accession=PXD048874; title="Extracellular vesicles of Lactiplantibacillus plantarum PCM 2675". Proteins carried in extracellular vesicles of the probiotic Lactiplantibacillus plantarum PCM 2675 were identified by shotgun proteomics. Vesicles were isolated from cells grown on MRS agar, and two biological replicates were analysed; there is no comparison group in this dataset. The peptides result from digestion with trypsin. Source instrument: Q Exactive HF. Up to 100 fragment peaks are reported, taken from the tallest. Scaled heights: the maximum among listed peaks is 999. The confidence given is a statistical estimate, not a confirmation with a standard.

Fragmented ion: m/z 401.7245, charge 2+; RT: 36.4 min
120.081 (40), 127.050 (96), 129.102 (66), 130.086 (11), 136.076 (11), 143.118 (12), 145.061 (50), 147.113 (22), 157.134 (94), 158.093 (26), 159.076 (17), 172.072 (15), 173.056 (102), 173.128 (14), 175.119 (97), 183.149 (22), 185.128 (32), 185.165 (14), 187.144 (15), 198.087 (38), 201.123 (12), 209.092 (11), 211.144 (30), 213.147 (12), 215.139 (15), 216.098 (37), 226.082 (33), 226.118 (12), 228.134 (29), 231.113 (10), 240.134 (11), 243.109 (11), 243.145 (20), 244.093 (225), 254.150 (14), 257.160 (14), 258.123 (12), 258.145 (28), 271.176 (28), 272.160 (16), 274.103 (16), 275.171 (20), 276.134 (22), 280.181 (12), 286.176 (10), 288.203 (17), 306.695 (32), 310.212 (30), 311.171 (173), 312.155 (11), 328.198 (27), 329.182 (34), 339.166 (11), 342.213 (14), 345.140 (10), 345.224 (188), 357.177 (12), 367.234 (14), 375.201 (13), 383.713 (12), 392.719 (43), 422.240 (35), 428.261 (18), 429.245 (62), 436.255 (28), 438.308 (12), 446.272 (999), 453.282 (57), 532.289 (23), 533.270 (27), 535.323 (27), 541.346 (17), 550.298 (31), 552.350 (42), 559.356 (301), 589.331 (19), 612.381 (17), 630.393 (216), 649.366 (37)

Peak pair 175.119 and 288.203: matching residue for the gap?
They sit 113.084 apart, and that matches leucine or isoleucine (L/I) (residue mass 113.084).

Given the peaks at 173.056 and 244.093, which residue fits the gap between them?
Difference 71.037, in line with alanine (A) (residue mass 71.037).

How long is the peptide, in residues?
8 residues long.

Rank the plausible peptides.
GDAITGLR
Est. probability: 99%
Alternatives: -

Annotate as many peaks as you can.
a2: 145.061
internal AI-CO: 157.134
y1-NH3: 158.093
internal TG: 159.076
b2: 173.056
y1: 175.119
internal AI: 185.128
internal IT-CO: 187.144
internal IT: 215.139
a3: 216.098
b3-H2O: 226.082
b3: 244.093
internal ITG-H2O: 254.150
y2-NH3: 271.176
internal ITG: 272.160
y5++: 280.181
internal AIT: 286.176
y2: 288.203
y6-H2O++: 306.695
y3-NH3: 328.198
a4: 329.182
b4-H2O: 339.166
y3: 345.224
b4: 357.177
precursor-H2O++: 392.719
y4-H2O: 428.261
y4-NH3: 429.245
y4: 446.272
y5-H2O: 541.346
y5: 559.356
y6-H2O: 612.381
y6: 630.393

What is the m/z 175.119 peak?
m/z 175.119, ion y1, the last residue (R), charge 1+.

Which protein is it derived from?
Lysozyme (Nizo2260_0033, A0AB34Y831, Lactiplantibacillus plantarum), residues 554 to 561; it is shared, with other genes numbering 2.

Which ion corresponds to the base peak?
You are looking at y4 at m/z 446.272, which corresponds to the last 4 residues (TGLR), charge 1+.